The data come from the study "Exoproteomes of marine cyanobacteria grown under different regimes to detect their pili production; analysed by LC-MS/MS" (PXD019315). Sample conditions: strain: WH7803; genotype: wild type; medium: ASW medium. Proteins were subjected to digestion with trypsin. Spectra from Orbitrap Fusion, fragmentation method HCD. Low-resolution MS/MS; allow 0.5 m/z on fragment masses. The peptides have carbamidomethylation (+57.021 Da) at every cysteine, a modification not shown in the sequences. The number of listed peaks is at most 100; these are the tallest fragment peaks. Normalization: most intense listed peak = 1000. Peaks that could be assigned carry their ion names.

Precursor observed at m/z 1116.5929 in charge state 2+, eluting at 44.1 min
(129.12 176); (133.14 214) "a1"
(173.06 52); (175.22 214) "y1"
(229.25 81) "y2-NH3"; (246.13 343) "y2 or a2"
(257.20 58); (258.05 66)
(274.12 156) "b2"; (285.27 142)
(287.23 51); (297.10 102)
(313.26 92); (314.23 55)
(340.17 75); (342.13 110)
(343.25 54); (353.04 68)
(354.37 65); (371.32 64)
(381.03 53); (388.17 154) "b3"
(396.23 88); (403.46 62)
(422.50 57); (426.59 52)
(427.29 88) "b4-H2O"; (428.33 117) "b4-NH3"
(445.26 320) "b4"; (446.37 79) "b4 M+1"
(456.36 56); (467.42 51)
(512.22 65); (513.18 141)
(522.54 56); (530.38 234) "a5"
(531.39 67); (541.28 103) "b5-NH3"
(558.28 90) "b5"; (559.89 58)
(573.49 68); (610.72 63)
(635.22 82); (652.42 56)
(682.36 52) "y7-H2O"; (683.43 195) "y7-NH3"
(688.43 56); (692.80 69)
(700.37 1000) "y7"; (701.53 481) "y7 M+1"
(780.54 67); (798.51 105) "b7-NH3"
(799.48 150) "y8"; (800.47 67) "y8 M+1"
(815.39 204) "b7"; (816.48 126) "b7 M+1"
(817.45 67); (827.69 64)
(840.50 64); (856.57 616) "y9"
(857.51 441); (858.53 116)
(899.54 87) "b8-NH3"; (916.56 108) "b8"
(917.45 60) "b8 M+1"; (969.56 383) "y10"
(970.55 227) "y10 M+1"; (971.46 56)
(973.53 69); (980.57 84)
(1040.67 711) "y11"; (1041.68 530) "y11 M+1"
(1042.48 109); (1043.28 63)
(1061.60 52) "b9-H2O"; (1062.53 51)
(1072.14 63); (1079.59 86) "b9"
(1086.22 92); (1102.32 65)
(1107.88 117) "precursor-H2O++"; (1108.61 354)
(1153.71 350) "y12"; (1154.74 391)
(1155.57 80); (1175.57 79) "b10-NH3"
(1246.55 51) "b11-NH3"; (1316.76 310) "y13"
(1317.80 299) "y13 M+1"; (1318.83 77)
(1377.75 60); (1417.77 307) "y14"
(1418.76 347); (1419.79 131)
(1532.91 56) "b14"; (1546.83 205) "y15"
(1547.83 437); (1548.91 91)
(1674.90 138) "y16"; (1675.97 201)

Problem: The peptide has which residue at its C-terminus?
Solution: Arginine, R.

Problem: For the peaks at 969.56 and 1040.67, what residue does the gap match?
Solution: That is a gap of 71.11, so it matches alanine (A) (residue mass 71.04).

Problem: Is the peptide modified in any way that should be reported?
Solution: No, none to report.

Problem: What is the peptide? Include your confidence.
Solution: CLNGLKETYIALGVPAQSAAR, 99%

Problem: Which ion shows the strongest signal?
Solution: The signal at m/z 700.37 corresponds to y7, namely the last 7 residues (PAQSAAR), charge 1+.

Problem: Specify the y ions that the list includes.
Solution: y1, y7, y8, y9, y10, y11, y12, y13, y14, y15 and y16.

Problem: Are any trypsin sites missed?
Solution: 1 skipped, after K6.

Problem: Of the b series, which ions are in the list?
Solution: b2, b3, b4, b5, b7, b8, b9 and b14.